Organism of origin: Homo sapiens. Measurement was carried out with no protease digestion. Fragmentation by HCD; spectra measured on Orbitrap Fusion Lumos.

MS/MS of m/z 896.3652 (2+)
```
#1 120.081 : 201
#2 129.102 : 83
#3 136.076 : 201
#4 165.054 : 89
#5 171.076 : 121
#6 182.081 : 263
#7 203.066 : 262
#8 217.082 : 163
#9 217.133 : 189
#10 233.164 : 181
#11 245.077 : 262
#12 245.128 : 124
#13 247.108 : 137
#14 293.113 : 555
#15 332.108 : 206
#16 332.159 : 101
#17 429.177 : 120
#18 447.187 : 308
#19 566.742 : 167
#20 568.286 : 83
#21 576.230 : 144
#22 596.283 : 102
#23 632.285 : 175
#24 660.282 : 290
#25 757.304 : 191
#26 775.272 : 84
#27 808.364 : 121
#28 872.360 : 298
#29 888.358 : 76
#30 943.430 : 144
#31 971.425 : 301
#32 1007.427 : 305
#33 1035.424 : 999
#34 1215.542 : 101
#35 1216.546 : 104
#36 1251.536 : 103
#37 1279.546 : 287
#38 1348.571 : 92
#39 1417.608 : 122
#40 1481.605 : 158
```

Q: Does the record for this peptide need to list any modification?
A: Yes, oxidation on M3.

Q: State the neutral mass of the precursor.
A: 1790.716 Da, i.e. (m/z − 1.00728) × 2.

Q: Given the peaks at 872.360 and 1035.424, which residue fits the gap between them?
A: The spacing comes out at 163.064. That corresponds to tyrosine (Y), residue mass 163.063.

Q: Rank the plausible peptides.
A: FLM[+15.9949]DHPDYPFSDEY
Probability: 99%

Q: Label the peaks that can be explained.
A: {"Imm-F": 120.081, "Imm-Y": 136.076, "y(1)": 182.081, "SD internal": 203.066, "DE-CO internal": 217.082, "PF-CO internal": 217.133, "a(2)": 233.164, "DE internal": 245.077, "PF internal": 245.128, "y(2)-H2O": 293.113, "SDE internal": 332.108, "PFS internal": 332.159, "PFSD internal": 447.187, "b(9)²⁺": 566.742, "PFSDE internal": 576.230, "b(5)-CH4SO": 596.283, "a(5)": 632.285, "b(5)": 660.282, "y(6)": 757.304, "b(7)-CH4SO": 808.364, "b(7)": 872.360, "b(8)-CH4SO": 971.425, "a(8)": 1007.427, "b(8)": 1035.424, "b(10)-CH4SO": 1215.542, "b(10)-CH4SO+i": 1216.546, "b(10)": 1279.546, "b(11)-H2O": 1348.571, "b(12)-CH4SO": 1417.608, "b(12)": 1481.605}

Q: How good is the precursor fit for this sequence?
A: The computed m/z is 896.3640; the error is therefore +1.4 ppm.

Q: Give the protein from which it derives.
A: Aldo-keto reductase family 1 member C4 (AKR1C4, P17516), residues 310 to 323.